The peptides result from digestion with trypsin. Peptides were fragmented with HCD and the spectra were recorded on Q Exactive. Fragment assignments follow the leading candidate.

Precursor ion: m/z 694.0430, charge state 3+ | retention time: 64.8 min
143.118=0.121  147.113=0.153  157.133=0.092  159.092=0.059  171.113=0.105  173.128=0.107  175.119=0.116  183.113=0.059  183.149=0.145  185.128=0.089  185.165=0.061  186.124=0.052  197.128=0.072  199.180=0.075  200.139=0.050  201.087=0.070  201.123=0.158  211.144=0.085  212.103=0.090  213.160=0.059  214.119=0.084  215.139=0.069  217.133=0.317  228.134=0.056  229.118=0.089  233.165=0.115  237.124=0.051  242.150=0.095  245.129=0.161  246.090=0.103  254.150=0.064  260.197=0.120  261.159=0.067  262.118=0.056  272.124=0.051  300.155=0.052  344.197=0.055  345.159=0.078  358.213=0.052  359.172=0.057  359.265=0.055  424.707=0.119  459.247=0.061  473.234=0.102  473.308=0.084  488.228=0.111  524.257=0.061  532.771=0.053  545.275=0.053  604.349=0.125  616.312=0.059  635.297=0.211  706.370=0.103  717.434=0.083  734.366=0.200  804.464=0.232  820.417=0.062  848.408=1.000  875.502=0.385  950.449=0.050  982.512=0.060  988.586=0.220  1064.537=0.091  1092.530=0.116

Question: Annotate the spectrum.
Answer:
147.113  y1 +K
260.197  y2 +L
359.265  y3 +V
473.308  y4 +N
604.349  y5 +M
717.434  y6 +L
804.464  y7 +S
875.502  y8 +A
988.586  y9 +L
488.228  b4
635.297  b5 +F
734.366  b6 +V
848.408  b7 +N
424.707  b7(2+)
473.234  b8(2+) +P
1092.530  b9 +F
359.172  b6-NH3(2+)
706.370  a6
820.417  a7
1064.537  a9
157.133  int(LA-CO)
173.128  int(SL-CO)
183.113  int(SL-H2O)
185.128  int(LA)
185.165  int(VL-CO)
186.124  int(VN-CO)
201.087  int(AE)
201.123  int(SL)
212.103  int(NP)
213.160  int(VL)
214.119  int(VN)
217.133  int(PF-CO)
233.165  int(FL-CO)
245.129  int(PF)
246.090  int(MN)
261.159  int(FL)
345.159  int(MNV)
358.213  int(PFL)

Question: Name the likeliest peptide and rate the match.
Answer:
1) MRAEFVNPFLASLMNVLK (confidence 99%)